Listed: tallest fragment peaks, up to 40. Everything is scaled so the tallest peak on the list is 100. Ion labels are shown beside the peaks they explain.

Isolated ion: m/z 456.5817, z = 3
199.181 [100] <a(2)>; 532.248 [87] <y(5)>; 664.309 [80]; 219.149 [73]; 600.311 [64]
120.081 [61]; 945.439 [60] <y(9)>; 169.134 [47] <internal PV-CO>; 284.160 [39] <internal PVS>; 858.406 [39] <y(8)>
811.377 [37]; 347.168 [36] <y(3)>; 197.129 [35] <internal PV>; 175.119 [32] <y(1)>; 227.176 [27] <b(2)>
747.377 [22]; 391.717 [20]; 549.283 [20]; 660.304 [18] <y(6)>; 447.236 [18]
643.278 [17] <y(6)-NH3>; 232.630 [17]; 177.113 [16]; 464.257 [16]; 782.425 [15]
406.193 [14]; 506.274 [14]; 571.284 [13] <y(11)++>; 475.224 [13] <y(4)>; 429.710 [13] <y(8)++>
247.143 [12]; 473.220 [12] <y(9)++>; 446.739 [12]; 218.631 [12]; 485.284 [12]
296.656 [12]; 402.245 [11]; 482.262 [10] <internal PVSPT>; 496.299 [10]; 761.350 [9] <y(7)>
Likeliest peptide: LIPVSPTQGQGDR
Confidence: 0.99
Calculated mass: 1366.7205 Da; Mass error: +2.0 ppm; Explained intensity: 52%; Backbone bonds with an ion: 9 of 12

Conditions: Taxonomy: Homo sapiens. enzyme=trypsin. Note that fragmentation was by HCD.